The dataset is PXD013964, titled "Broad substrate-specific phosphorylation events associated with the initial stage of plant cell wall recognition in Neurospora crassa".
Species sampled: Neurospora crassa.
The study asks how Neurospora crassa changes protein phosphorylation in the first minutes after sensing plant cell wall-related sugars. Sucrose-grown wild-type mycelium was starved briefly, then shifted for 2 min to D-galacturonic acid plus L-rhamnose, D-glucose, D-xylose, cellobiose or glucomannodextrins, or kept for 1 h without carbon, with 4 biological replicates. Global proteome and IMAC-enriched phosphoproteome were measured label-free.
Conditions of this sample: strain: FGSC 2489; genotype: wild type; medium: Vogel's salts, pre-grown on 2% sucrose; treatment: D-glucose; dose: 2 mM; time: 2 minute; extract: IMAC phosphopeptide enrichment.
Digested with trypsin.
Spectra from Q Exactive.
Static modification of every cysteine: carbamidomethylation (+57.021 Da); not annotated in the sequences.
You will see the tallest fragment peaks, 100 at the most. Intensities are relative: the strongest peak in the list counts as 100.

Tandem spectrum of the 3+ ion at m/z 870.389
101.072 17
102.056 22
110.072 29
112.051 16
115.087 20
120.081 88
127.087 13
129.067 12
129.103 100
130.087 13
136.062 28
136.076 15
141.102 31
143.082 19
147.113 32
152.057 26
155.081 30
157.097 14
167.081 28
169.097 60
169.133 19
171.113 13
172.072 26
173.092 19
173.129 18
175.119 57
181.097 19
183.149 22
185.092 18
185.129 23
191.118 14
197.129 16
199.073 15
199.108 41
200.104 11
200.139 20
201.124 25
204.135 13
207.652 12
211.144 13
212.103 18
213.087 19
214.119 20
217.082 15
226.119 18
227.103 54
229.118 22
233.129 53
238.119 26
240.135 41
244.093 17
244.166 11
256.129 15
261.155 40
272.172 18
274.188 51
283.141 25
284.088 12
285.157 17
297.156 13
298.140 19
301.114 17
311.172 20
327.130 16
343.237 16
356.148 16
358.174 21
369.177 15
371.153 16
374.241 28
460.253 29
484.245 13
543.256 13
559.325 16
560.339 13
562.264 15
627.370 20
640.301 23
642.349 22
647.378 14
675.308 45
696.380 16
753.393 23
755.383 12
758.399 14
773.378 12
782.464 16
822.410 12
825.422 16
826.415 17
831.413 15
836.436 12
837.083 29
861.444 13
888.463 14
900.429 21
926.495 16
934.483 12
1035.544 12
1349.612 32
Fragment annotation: 102.06 -> immonium E, 120.08 -> immonium F, 129.10 -> y1-H2O, 130.09 -> y1-NH3, 147.11 -> y1, 155.08 -> b2-H2O, 173.09 -> b2, 204.14 -> y2, 261.16 -> y3, 371.15 -> b4-H3PO4, 374.24 -> y4, 484.25 -> b5-H3PO4, 560.34 -> y6, 647.38 -> y7, 934.48 -> y10, 1035.54 -> y11
Best hit: ATES(ph)IAGESVANSEFTDATSSVIGGK as its M+1 isotope - probable, 90%
Modified residues: phosphorylation on S4; Chemical formula: C105H171N28O47P; Monoisotopic mass: 2607.1589 Da; Explained intensity: 21%; Neutral mass: 2608.145 Da (M+1 peak); Order not fixed by the main ion series: A1-T2, E3-F15, D17-T19, S21-V22